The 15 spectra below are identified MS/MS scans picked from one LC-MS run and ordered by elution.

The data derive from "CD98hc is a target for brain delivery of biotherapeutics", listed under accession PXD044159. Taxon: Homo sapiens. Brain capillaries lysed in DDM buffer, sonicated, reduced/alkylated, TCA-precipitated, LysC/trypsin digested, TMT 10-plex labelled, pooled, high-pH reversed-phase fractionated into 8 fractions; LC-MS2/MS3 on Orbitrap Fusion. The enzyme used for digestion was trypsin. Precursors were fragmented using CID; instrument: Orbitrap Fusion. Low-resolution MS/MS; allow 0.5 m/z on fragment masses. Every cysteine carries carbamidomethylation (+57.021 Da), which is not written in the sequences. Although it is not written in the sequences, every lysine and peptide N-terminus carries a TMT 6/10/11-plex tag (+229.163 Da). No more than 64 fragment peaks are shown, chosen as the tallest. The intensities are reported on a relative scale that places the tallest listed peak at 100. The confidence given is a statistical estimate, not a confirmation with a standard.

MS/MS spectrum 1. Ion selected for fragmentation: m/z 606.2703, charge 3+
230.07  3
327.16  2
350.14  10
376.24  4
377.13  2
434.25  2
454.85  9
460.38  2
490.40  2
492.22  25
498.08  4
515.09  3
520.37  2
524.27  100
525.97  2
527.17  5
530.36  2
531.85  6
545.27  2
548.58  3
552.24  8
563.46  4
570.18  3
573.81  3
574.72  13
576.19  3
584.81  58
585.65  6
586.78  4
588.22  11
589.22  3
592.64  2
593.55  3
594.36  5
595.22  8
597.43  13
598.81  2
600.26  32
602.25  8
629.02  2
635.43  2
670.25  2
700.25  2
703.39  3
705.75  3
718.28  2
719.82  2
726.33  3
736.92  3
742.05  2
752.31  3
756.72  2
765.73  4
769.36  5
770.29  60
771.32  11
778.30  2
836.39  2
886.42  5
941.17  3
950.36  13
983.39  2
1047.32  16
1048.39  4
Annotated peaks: 950.36 y7, 1047.32 y8 +P, 524.27 y8^2+, 736.92 y13^2+, 545.27 b3 +DEA, 602.25 b4 +G, 770.29 b6 +PA, 434.25 b7^2+ +P, 527.17 b3-18, 752.31 b6-18, 350.14 y8^3+ or b5^2+, 600.26 prec-18^3+, 771.32 b6 isotope, 1048.39 y8 isotope
Candidates: {"DEAGPAPPCM(ox)M(ox)HSR": 0.90}
Modified residues: oxidation on M10 and oxidation on M11
Theoretical neutral mass: 1815.7905 Da
From protein: Tubulointerstitial nephritis antigen-like (TINAGL1, Q9GZM7)
Protein positions: 301-314

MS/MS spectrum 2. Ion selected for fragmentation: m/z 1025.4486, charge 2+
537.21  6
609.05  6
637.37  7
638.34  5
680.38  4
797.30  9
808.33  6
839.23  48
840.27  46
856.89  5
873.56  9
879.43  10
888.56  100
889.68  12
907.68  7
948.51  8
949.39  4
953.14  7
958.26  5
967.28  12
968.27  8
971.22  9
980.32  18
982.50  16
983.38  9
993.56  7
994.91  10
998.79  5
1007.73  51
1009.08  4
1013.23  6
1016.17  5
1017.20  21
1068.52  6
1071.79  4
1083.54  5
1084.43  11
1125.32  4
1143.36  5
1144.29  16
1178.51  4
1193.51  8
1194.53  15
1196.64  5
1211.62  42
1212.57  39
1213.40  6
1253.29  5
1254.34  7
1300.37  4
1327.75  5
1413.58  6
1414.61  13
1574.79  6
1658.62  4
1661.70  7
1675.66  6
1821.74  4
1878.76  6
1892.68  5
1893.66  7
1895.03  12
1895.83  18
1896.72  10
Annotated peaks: 637.37 y3 +TCK, 797.30 y4 +C, 982.50 y6 +GQ, 1083.54 y7 +T, 1211.62 y8 +Q, 839.23 b5, 967.28 b6 +Q, 1125.32 b8 +TG, 1253.29 b9 +Q, 1193.51 y8-18, 1194.53 y8-17, 609.05 a3, 1017.20 prec-17^2+, 968.27 b6 isotope, 983.38 y6 isotope, 1212.57 y8 isotope
Candidates: {"CSCSDQTGQCTCK": 0.99}
Modified residues: only the fixed ones
Theoretical neutral mass: 2048.8790 Da
From protein: Laminin subunit alpha-2 (LAMA2, P24043)
Protein positions: 1125-1137

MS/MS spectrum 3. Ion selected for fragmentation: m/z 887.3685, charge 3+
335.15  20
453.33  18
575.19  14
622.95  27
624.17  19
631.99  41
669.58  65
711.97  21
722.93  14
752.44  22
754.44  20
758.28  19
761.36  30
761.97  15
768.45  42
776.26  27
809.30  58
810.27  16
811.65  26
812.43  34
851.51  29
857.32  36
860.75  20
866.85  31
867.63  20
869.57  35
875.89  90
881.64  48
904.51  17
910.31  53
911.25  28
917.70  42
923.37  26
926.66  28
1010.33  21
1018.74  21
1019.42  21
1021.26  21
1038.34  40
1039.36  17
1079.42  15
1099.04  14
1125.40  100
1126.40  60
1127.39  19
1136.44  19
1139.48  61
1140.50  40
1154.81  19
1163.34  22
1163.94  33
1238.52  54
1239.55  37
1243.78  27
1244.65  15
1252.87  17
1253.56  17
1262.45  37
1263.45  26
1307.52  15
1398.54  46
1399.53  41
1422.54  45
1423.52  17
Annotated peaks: 335.15 y2 +CR, 624.17 y4 +CE, 809.30 y6 +GQ, 910.31 y7 +T, 1038.34 y8 +Q, 1125.40 y9 +S, 1262.45 y10 +H, 631.99 y10^2+, 1422.54 y11 +C, 711.97 y11^2+, 761.36 y12^2+ +V, 869.57 y14^2+ +SE, 1079.42 y19^2+, 1136.44 y20^2+ +N, 575.19 b3 +CNA, 776.26 b6 +GGS, 923.37 b7 +F, 1010.33 b8 +S, 1139.48 b9 +E, 1238.52 b10 +V, 1398.54 b11 +C, 768.45 b12^2+ +H, 875.89 b14^2+ +SQ, 926.66 b15^2+ +T, 1019.42 b17^2+ +GQ, 1099.04 b18^2+ +C, 1163.94 b19^2+ +E, 1243.78 b20^2+ +C, 1021.26 y8-17, 758.28 b6-18, 866.85 b14-18^2+, 752.44 y12-18^2+ or y5, 881.64 prec-18^3+, 810.27 y6 isotope, 911.25 y7 isotope, 1039.36 y8 isotope, 1126.40 y9 isotope, 1140.50 b9 isotope, 1239.55 b10 isotope, 1263.45 y10 isotope, 1399.53 b11 isotope, 1423.52 y11 isotope
Candidates: {"CNAGGSFSEVCHSQTGQCECR": 0.99}
Modified residues: only the fixed ones
Theoretical neutral mass: 2659.0835 Da
From protein: Laminin subunit alpha-2 (LAMA2, P24043)
Protein positions: 920-940

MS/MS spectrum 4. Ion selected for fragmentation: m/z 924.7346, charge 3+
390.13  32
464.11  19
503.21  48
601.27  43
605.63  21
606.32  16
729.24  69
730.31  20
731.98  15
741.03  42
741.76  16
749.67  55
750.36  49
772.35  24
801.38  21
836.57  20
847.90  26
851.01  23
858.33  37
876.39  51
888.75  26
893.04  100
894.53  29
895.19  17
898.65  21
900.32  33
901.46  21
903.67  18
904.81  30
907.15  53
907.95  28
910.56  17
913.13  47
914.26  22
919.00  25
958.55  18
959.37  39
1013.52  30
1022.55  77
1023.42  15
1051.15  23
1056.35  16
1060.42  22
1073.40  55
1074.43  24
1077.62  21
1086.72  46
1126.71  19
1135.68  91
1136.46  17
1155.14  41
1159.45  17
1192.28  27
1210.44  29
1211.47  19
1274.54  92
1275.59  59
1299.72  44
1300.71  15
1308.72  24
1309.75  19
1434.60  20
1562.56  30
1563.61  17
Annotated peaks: 464.11 y3 +CER, 601.27 y4 +H, 729.24 y6 +GA, 858.33 y7 +E, 959.37 y8 +T, 1073.40 y9 +N, 1210.44 y10 +H, 749.67 y12^2+ +CQ, 1135.68 y20^2+, 390.13 b1 +C, 503.21 b2 +L, 801.38 b6, 900.32 b7 +V, 1060.42 b8 +C, 1159.45 b9 +V, 1274.54 b10 +D, 1434.60 b11 +C, 1562.56 b12 +Q, 907.15 b14^2+ +HN, 1022.55 b16^2+ +TE, 1051.15 b17^2+ +G, 1155.14 b19^2+ +AH, 1299.72 b21^2+ +CE, 1056.35 y9-17, 847.90 y14-18^2+, 1013.52 b16-18^2+, 1086.72 b18^2+ or y19^2+, 919.00 prec-18^3+, 730.31 y6 isotope, 901.46 b7 isotope, 1074.43 y9 isotope, 1211.47 y10 isotope, 1275.59 b10 isotope, 1563.61 b12 isotope
Candidates: {"CLPGSGVCVDCQHNTEGAHCER": 0.99}
Modified residues: only the fixed ones
Theoretical neutral mass: 2771.1835 Da
From protein: Laminin subunit alpha-5 (LAMA5, O15230)
Protein positions: 1873-1894

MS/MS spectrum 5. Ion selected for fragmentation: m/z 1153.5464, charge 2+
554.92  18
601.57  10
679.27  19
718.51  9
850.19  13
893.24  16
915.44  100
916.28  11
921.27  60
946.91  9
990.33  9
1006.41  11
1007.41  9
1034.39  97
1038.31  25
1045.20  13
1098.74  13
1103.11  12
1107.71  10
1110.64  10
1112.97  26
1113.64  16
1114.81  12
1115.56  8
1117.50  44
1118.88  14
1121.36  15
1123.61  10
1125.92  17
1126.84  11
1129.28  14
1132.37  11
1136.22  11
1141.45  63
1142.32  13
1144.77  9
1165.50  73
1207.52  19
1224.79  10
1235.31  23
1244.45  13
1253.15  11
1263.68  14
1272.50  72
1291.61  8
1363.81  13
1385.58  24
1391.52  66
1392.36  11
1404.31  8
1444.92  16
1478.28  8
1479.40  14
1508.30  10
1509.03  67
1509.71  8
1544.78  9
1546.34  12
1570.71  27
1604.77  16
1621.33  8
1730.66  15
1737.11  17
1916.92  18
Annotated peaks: 915.44 y8, 1141.45 y10 +PE, 1272.50 y11 +M, 1385.58 y12 +I, 1570.71 y15 +GGA, 1730.66 y16 +C, 1916.92 y18 +SV, 850.19 b6, 921.27 b7 +A, 1034.39 b8 +I, 1165.50 b9 +M, 1391.52 b11 +PE, 1244.45 b10-18, 893.24 a7, 1006.41 a8, 916.28 y8 isotope, 1142.32 y10 isotope, 1392.36 b11 isotope
Candidates: {"CSVCGGAIMPEPGQEETVR": 0.90}
Modified residues: only the fixed ones
Theoretical neutral mass: 2305.0704 Da
From protein: Thyroid receptor-interacting protein 6 (TRIP6, Q15654)
Protein positions: 399-417

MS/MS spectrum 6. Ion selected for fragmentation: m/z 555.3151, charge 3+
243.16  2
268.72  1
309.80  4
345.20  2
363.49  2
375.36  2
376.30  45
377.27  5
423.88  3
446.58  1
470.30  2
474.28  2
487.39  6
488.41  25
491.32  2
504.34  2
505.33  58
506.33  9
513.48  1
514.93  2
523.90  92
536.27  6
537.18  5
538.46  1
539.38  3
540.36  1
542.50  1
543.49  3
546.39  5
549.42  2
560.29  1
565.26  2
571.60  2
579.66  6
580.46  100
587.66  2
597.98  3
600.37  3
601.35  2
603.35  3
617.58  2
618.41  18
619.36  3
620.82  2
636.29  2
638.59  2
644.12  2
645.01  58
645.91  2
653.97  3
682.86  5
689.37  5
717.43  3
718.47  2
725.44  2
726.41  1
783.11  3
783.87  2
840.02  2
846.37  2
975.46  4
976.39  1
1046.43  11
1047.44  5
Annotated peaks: 376.30 y1 +K, 505.33 y2 +E, 618.41 y3 +L, 309.80 y3^2+, 603.35 b3 +YPI, 717.43 b4 +N, 423.88 b5^2+ +E, 975.46 b6 +E, 488.41 b6^2+, 1046.43 b7 +A, 523.90 b7^2+, 580.46 b8^2+ +L, 645.01 b9^2+ +E, 487.39 y2-18, 600.37 y3-18, 377.27 y1 isotope, 506.33 y2 isotope, 619.36 y3 isotope, 976.39 b6 isotope, 1047.44 b7 isotope
Candidates: {"YPINEEALEK": 0.99}
Modified residues: only the fixed ones
Theoretical neutral mass: 1662.9234 Da
From protein: 1-phosphatidylinositol 4,5-bisphosphate phosphodiesterase gamma-1 (PLCG1, P19174)
Protein positions: 754-763

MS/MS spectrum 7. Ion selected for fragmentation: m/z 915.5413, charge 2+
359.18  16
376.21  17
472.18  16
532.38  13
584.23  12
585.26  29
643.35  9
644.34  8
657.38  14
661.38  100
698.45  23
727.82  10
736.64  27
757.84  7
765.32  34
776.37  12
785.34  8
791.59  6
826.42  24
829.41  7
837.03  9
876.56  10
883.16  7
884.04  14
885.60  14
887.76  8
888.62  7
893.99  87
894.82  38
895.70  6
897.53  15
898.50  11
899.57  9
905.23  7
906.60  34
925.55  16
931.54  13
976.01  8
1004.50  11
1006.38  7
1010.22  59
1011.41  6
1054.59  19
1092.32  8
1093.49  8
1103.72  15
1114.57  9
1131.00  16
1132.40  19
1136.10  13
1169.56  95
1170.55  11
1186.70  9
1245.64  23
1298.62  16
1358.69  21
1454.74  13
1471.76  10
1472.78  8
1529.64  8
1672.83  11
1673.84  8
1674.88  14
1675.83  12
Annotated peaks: 376.21 y1 +K, 532.38 y2 +R, 661.38 y3 +E, 776.37 y4 +D, 1004.50 y6 +VE, 1132.40 y7 +Q, 1245.64 y8 +L, 1358.69 y9 +L, 1471.76 y10 +I, 736.64 y10^2+, 359.18 b1 +E, 472.18 b2 +I, 585.26 b3 +L, 698.45 b4 +L, 826.42 b5 +Q, 925.55 b6 +V, 1054.59 b7 +E, 1169.56 b8 +D, 1298.62 b9 +E, 1454.74 b10 +R, 643.35 y3-18, 1114.57 y7-18, 897.53 a6, 906.60 prec-18^2+, 1170.55 b8 isotope, 1472.78 y10 isotope
Candidates: {"EILLQVEDERK": 0.99}
Modified residues: only the fixed ones
Theoretical neutral mass: 1829.0664 Da
From protein: Myosin-11 (MYH11, P35749)
Protein positions: 1853-1863

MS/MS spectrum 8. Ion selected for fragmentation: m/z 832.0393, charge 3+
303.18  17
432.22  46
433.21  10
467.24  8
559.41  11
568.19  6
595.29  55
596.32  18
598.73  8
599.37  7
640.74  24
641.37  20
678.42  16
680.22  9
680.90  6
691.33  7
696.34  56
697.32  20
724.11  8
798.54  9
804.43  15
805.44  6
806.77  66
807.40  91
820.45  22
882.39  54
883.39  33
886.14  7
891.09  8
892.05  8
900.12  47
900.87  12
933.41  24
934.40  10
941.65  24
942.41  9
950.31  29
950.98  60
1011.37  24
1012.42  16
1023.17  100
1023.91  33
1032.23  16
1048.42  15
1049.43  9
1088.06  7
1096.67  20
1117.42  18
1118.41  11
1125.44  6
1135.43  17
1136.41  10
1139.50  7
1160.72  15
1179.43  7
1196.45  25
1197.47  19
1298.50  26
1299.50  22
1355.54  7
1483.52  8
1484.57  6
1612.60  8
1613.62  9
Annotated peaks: 303.18 y2 +QR, 432.22 y3 +E, 595.29 y4 +Y, 696.34 y5 +T, 882.39 y6 +W, 1011.37 y7 +E, 1139.50 y8 +Q, 1196.45 y9 +G, 598.73 y9^2+, 680.22 y10^2+ +Y, 724.11 y11^2+ +S, 691.33 b4, 804.43 b5 +L, 933.41 b6 +E, 467.24 b6^2+, 1048.42 b7 +D, 1135.43 b8 +S, 568.19 b8^2+, 1298.50 b9 +Y, 1355.54 b10 +G, 678.42 b10^2+, 1483.52 b11 +Q, 1612.60 b12 +E, 806.77 b12^2+, 900.12 b13^2+ +W, 950.31 b14^2+ +T, 1032.23 b15^2+ +Y, 1096.67 b16^2+ +E, 1160.72 b17^2+ +Q, 1179.43 y9-17, 1117.42 b8-18, 640.74 b9-18^2+, 891.09 b13-18^2+, 941.65 b14-18^2+, 1023.17 b15-18^2+, 433.21 y3 isotope, 596.32 y4 isotope, 697.32 y5 isotope, 805.44 b5 isotope, 883.39 y6 isotope, 934.40 b6 isotope, 1012.42 y7 isotope, 1049.43 b7 isotope, 1136.41 b8 isotope, 1197.47 y9 isotope, 1299.50 b9 isotope, 1484.57 b11 isotope, 1613.62 b12 isotope
Candidates: {"TMNDLEDSYGQEWTYEQR": 0.99}
Modified residues: only the fixed ones
Theoretical neutral mass: 2493.0957 Da
From protein: Sodium/potassium-transporting ATPase subunit alpha-2 (ATP1A2, P50993)
Protein positions: 891-908

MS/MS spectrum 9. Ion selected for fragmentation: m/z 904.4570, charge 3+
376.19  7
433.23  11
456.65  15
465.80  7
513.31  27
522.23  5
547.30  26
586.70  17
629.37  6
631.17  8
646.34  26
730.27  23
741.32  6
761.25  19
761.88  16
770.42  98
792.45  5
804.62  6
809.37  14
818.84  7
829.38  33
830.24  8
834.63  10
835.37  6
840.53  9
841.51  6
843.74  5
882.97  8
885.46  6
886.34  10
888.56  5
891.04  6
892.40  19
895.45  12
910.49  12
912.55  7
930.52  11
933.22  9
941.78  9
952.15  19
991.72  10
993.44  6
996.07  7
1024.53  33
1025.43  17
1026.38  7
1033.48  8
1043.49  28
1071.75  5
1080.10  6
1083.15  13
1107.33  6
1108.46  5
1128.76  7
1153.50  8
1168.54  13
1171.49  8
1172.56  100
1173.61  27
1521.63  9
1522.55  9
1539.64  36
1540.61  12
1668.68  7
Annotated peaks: 376.19 y1 +K, 433.23 y2 +G, 547.30 y3 +N, 646.34 y4 +V, 809.37 y5 +Y, 910.49 y6 +T, 1025.43 y7 +D, 513.31 y7^2+, 1153.50 y9 +GA, 1539.64 y12 +PCE, 770.42 y12^2+, 1668.68 y13 +E, 941.78 y15^2+ +TL, 991.72 y16^2+ +V, 631.17 b5, 730.27 b6 +V, 829.38 b7 +V, 930.52 b8 +T, 1043.49 b9 +L, 522.23 b9^2+, 1172.56 b10 +E, 586.70 b10^2+, 843.74 b15^2+, 952.15 b17^2+ +DT, 1033.48 b18^2+ +Y, 1083.15 b19^2+ +V, 1168.54 b21^2+ +NG, 629.37 y4-17, 792.45 y5-17, 1521.63 y12-18, 761.25 y12-18^2+, 912.55 b8-18, 1024.53 b18-18^2+, 834.63 y13^2+ or b15-18^2+, 892.40 y6-18 or b16-18^2+, 830.24 b7 isotope, 1026.38 y7 isotope, 1173.61 b10 isotope, 1522.55 y12-18 isotope, 1540.61 y12 isotope
Candidates: {"GGSEAVVTLEPCEGADTYVNGK": 0.99}
Modified residues: only the fixed ones
Theoretical neutral mass: 2710.3526 Da
From protein: Kinesin-like protein KIF1A (KIF1A, Q12756)
Protein positions: 549-570

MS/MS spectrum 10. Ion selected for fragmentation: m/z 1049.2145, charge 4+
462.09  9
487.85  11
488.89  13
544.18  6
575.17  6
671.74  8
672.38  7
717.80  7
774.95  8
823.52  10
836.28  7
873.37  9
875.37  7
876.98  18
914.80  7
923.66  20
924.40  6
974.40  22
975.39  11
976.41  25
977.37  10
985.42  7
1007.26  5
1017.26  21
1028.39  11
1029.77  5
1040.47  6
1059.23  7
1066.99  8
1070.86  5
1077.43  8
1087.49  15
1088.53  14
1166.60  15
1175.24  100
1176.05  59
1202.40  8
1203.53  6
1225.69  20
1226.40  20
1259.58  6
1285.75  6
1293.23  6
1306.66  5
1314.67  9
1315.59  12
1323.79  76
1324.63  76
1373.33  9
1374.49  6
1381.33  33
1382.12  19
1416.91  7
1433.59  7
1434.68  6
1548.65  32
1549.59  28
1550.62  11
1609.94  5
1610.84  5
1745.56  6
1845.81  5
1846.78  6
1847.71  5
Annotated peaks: 976.41 y10, 488.89 y10^2+, 1077.43 y11 +T, 1175.24 y22^2+, 1225.69 y23^2+ +T, 1323.79 y25^2+ +PV, 1381.33 y26^2+ +D, 1416.91 y27^2+ +A, 875.37 b5, 974.40 b6 +V, 487.85 b6^2+, 1087.49 b7 +L, 1202.40 b8 +D, 1433.59 b10 +CA, 1548.65 b11 +D, 774.95 b11^2+, 823.52 b12^2+ +P, 1845.81 b14 +VT, 923.66 b14^2+, 1609.94 b26^2+, 1040.47 y19-18^2+, 1314.67 y25-18^2+, 975.39 b6 isotope, 977.37 y10 isotope, 1203.53 b8 isotope, 1434.68 b10 isotope, 1549.59 b11 isotope, 1846.78 b14 isotope
Candidates: {"IECQDVLDCADPVTPPGECCPVCSQTPGGGNTNFGR": 0.90}
Modified residues: only the fixed ones
Theoretical neutral mass: 4192.8220 Da
From protein: Collagen alpha-2(V) chain (COL5A2, P05997)
Protein positions: 74-109

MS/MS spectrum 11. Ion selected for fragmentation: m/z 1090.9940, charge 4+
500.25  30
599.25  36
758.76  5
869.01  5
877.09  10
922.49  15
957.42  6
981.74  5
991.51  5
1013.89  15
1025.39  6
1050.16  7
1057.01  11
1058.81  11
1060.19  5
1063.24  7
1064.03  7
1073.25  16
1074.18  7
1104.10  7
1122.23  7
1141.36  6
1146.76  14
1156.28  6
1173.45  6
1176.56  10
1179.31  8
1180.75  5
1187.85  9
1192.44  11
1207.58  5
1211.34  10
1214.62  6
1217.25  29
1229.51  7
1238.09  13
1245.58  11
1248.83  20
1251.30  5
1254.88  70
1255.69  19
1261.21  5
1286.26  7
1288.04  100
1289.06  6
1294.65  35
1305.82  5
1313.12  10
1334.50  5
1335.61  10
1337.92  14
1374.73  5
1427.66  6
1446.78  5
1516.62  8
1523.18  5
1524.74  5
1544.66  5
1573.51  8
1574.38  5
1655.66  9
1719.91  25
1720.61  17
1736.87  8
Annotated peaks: 500.25 y4, 599.25 y5 +V, 922.49 y8 +PLI, 1058.81 y18^2+, 1313.12 y22^2+, 991.51 b7, 1192.44 b9 +SN, 1516.62 b12 +PNL, 1573.51 b13 +G, 1238.09 b20^2+, 1294.65 b21^2+ +L, 1337.92 b22^2+ +S, 1655.66 b27^2+, 1720.61 b28^2+ +E, 1574.38 b13 isotope
Candidates: {"AEGQSCESNPNLGYPCNHVMLSCCEGEEPLIVPEVR": 0.90}
Modified residues: only the fixed ones
Theoretical neutral mass: 4359.9530 Da
From protein: Fibulin-2 (FBLN2, P98095)
Protein positions: 530-565

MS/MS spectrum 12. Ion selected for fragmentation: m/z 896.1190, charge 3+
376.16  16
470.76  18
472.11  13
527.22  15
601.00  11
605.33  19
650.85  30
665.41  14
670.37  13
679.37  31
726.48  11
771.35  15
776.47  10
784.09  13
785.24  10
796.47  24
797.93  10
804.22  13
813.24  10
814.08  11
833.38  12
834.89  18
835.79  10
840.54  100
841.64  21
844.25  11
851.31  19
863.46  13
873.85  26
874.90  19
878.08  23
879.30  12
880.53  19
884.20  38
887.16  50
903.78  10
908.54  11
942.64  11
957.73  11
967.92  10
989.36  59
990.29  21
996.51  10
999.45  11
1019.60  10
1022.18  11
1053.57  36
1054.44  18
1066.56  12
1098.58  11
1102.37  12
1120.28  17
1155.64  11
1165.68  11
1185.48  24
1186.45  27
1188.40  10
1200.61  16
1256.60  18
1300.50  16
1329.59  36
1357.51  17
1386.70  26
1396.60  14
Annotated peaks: 804.22 y6, 989.36 y8 +GQ, 1102.37 y9 +L, 1300.50 y11 +PT, 650.85 y11^2+, 1357.51 y12 +G, 679.37 y12^2+, 873.85 y15^2+ +IFE, 1053.57 b8, 1200.61 b9 +F, 1329.59 b10 +E, 1386.70 b11 +G, 878.08 b15^2+, 1256.60 b21^2+, 1185.48 y10-18, 1186.45 y10-17, 784.09 b13-18^2+, 840.54 b14-18^2+, 990.29 y8 isotope, 1054.44 b8 isotope
Candidates: {"ELPGSQVIFEGPTLGQQEDQER": 0.90}
Modified residues: only the fixed ones
Theoretical neutral mass: 2685.3449 Da
From protein: Na(+)/citrate cotransporter (SLC13A5, Q86YT5)
Protein positions: 180-201

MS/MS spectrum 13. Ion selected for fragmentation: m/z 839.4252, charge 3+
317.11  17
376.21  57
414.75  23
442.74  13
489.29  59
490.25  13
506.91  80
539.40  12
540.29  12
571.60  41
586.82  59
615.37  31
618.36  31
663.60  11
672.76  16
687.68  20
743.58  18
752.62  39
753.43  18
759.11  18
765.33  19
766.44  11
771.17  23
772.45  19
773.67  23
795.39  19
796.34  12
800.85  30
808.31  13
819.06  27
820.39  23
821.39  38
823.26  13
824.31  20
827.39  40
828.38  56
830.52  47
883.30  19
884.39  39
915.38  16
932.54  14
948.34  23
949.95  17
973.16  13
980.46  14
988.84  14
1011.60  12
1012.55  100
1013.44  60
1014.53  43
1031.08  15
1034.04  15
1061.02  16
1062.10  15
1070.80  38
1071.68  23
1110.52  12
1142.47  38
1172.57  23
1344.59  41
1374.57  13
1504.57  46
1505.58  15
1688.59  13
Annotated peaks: 376.21 y1 +K, 489.29 y2 +L, 618.36 y3 +E, 828.38 y5 +PL, 414.75 y5^2+, 915.38 y6 +S, 1012.55 y7 +P, 506.91 y7^2+, 1172.57 y8 +C, 586.82 y8^2+, 1374.57 y10 +SD, 687.68 y10^2+, 317.11 b1 +S, 884.39 b6, 442.74 b6^2+, 1142.47 b8 +EE, 615.37 b9^2+ +S, 1344.59 b10 +D, 672.76 b10^2+, 1504.57 b11 +C, 1688.59 b13 +PS, 949.95 b15^2+ +PL, 1070.80 b17^2+ +EL, 752.62 y11^2+ or b11^2+, 808.31 y12-17^2+ or y12-18^2+, 490.25 y2 isotope, 1505.58 b11 isotope
Candidates: {"SPPEMLEESDCPSPLELK": 0.99}
Modified residues: only the fixed ones
Theoretical neutral mass: 2515.2592 Da
From protein: Dual specificity calcium/calmodulin-dependent 3',5'-cyclic nucleotide phosphodiesterase 1B (PDE1B, Q01064)
Protein positions: 7-24

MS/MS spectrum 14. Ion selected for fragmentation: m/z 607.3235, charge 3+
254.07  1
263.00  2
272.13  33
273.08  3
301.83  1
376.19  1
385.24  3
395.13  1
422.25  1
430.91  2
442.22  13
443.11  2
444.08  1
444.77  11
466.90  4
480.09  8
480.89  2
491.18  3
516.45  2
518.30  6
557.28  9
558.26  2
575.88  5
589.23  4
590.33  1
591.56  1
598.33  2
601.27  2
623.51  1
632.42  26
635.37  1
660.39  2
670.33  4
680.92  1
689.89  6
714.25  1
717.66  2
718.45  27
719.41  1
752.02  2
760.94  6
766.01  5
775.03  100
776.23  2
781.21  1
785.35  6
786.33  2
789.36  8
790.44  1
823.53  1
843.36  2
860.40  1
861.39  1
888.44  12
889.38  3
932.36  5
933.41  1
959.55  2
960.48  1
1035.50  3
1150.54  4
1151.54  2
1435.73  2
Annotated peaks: 272.13 y2 +PR, 385.24 y3 +I, 442.22 y4 +G, 557.28 y5 +D, 670.33 y6 +L, 785.35 y7 +D, 932.36 y8 +F, 466.90 y8^2+, 789.36 b5, 888.44 b6 +V, 444.77 b6^2+, 1035.50 b7 +F, 518.30 b7^2+, 1150.54 b8 +D, 575.88 b8^2+, 632.42 b9^2+ +L, 689.89 b10^2+ +D, 718.45 b11^2+ +G, 775.03 b12^2+ +I, 766.01 b12-18^2+, 443.11 y4 isotope, 558.26 y5 isotope, 786.33 y7 isotope, 790.44 b5 isotope, 889.38 b6 isotope, 933.41 y8 isotope, 1151.54 b8 isotope
Candidates: {"LTSEEVFDLDGIPR": 0.99}
Modified residues: only the fixed ones
Theoretical neutral mass: 1818.9566 Da
From protein: Serine/threonine-protein phosphatase 2B catalytic subunit beta isoform (PPP3CB, P16298)
Protein positions: 38-51

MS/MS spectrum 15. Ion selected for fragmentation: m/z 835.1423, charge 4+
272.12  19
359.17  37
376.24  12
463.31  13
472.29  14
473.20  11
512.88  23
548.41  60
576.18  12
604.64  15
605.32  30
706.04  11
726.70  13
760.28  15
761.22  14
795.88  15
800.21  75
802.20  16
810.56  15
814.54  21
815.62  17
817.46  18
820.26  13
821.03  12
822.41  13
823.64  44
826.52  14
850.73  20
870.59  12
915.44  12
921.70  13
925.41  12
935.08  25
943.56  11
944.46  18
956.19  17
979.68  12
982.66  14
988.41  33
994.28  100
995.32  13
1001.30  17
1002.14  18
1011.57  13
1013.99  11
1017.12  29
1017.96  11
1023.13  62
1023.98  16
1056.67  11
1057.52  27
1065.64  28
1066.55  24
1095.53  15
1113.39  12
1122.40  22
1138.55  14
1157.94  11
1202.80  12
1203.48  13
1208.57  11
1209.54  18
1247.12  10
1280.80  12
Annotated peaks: 272.12 y2 +PR, 760.28 y6, 820.26 y14^2+, 870.59 y15^2+ +T, 1001.30 y17^2+ +DF, 1065.64 y18^2+ +Q, 1122.40 y19^2+ +I, 1157.94 y20^2+ +A, 810.56 b5, 925.41 b6 +D, 1095.53 b8 +VA, 548.41 b8^2+, 1208.57 b9 +I, 800.21 b12^2+ +QDF, 850.73 b13^2+ +T, 988.41 b15^2+ +CD, 1202.80 b19^2+, 1280.80 b21-18^2+, 359.17 y3 or b1, 472.29 y4 or b2
Candidates: {"EIPIQDVAIQDFTCDGNEESSCQLSPR": 0.99}
Modified residues: only the fixed ones
Theoretical neutral mass: 3336.5441 Da
From protein: Slit homolog 3 protein (SLIT3, O75094)
Protein positions: 698-724